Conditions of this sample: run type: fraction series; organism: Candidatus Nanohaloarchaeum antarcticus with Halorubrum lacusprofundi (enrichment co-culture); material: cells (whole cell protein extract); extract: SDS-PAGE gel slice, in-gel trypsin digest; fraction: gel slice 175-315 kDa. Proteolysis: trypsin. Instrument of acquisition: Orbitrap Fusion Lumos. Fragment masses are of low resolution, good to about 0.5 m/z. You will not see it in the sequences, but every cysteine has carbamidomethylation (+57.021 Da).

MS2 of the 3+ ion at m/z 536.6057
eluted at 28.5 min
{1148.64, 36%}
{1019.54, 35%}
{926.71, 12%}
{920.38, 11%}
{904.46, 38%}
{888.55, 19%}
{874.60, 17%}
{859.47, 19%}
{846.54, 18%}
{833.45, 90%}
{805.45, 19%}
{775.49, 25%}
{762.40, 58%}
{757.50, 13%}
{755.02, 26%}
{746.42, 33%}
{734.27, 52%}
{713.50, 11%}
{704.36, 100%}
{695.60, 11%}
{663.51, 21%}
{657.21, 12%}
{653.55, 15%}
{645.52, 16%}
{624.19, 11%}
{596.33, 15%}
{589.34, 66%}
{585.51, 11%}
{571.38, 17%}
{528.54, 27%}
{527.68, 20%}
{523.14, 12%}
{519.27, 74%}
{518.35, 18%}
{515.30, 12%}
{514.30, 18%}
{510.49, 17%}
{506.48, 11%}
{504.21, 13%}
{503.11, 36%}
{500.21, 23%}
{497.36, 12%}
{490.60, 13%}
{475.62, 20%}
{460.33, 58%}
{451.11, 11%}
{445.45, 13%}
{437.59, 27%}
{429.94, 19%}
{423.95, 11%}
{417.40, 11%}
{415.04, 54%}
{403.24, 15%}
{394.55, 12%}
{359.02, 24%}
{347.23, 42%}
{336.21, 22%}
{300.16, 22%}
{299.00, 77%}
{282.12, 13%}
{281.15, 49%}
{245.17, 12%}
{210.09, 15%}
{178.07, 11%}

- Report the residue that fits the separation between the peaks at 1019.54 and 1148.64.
  The residue matching the gap of 129.10 is glutamate (E), residue mass 129.04.

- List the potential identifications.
  1. VYRDLDAADELTAR - 99%

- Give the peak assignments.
  b3²⁺ (210.09) | b2-H2O (245.17) | y3 (347.23) | b7²⁺ (417.40) | y8²⁺ (423.95) | y4 (460.33) | b9²⁺ (510.49) | y5-H2O (571.38) | y5 (589.34) | y6 (704.36) | y13²⁺ (755.02) | b6 (762.40) | y7 (775.49) | b7 (833.45) | y8 (846.54) | b8 (904.46) | b9 (1019.54) | b10 (1148.64)

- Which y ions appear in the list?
  y3, y4, y5, y6, y7, y8 and y13.

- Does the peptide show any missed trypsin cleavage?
  Cleavage was missed after R3, for a total of 1.

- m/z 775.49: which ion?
  mz=775.49; ion=y7; description=the last 7 residues (ADELTAR), charge 1+

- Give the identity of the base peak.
  At m/z 704.36: y6, corresponding to the last 6 residues (DELTAR), charge 1+.